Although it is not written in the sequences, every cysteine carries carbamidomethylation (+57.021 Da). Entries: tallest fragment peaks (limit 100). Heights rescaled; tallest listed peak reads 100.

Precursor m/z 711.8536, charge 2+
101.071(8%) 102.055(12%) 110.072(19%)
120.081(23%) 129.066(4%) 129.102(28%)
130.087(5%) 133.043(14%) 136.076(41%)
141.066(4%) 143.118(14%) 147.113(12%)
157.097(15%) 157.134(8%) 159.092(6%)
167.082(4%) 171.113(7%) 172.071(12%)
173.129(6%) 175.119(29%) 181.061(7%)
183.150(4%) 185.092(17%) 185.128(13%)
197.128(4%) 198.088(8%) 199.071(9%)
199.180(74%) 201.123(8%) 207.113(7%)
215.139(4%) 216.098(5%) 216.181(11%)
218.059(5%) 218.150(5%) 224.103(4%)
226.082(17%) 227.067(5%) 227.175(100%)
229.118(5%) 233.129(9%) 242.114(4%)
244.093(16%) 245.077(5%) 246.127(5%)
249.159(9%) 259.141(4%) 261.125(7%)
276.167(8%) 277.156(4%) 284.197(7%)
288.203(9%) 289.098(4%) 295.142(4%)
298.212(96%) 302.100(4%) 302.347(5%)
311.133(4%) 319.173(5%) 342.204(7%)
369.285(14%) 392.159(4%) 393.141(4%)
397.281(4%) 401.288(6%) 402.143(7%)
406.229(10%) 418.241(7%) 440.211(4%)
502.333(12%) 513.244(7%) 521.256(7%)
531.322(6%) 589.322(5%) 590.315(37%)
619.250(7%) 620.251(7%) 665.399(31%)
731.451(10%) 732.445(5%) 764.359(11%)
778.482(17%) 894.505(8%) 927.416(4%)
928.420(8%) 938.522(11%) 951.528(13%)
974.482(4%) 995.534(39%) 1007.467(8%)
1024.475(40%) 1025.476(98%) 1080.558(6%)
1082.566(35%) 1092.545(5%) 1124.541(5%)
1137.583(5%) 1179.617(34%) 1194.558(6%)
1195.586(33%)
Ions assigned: 175.119 = y1 +R, 288.203 = y2 +L, 401.288 = y3 +L, 502.333 = y4 +T, 665.399 = y5 +Y, 778.482 = y6 +I, 938.522 = y7 +C, 995.534 = y8 +G, 1082.566 = y9 +S, 1179.617 = y10 +P, 590.315 = y10++, 244.093 = b2 +EN, 226.082 = b2-H2O, 227.067 = b2-NH3, 102.055 = a1, 216.098 = a2, 224.103 = int PSG-H2O, 242.114 = int PSG, 402.143 = int PSGC, 133.043 = imm C(cam), 136.076 = imm Y
Call: ENPSGCIYTLLR (fair) or ENPSGCIYTLIR (speculative)
Leucine and isoleucine cannot be told apart here.
Neutral mass: 1421.693 Da
Probable co-eluting peptide: LLAVPYGWDSATK (2+), giving 147.113 = y1, 227.175 = b2, 298.212 = b3, 397.281 = b4, 406.229 = y4, 521.256 = y5, 764.359 = y7, 927.416 = y8, 1024.475 = y9

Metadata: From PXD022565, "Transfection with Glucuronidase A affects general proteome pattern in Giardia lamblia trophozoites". The analysed material came from Giardia duodenalis assemblage B. Conditions of this sample: strain: WBC6; material: trophozoites; genotype: wild type (untransfected); medium: modified TYI-S-33. Proteins were digested with trypsin. Which instrument and fragmentation? Q Exactive HF and HCD.